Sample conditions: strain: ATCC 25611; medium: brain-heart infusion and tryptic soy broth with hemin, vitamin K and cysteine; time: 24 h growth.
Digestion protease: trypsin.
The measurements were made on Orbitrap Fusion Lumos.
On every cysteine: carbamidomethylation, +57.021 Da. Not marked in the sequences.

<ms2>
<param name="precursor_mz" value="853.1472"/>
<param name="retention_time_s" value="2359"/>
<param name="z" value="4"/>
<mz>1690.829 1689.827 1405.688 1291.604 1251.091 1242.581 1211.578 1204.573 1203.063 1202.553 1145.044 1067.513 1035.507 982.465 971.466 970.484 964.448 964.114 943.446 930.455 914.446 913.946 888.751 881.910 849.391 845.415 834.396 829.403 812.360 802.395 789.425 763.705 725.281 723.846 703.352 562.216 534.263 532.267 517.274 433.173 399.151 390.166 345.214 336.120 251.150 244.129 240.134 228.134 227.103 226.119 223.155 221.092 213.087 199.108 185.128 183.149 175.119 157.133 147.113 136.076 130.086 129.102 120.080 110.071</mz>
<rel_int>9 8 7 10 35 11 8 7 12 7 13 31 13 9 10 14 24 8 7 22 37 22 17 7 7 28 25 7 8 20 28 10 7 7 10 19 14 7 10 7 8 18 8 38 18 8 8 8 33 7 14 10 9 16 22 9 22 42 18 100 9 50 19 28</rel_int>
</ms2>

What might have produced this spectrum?
AIYGDPEYPDGYEIHGIDISHHQGNVNWGR
Probability: 0.99
Runners-up: none in contention

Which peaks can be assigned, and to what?
110.071 immonium H
136.076 immonium Y
157.133 a2
175.119 y1
185.128 b2
199.108 internal-PE-CO
213.087 internal-DP
221.092 internal-YG
223.155 internal-IH-CO
227.103 internal-PE
251.150 internal-IH
336.120 internal-YGD
390.166 internal-PEY
399.151 internal-GDPE
433.173 internal-YGDP
532.267 y4
534.263 y9++
562.216 internal-PDGYE
763.705 y20+++
802.395 y7
834.396 y22+++
845.415 y15++
888.751 y23+++
913.946 y16++
914.446 y16++ isotope
930.455 y8
964.114 y25+++
964.448 y25+++ isotope
970.484 y17++
1067.513 y9
1145.044 y20++
1202.553 y21++
1203.063 y21++ isotope
1204.573 y10
1242.581 y22-NH3++
1251.091 y22++
1291.604 y11
1689.827 y15
1690.829 y15 isotope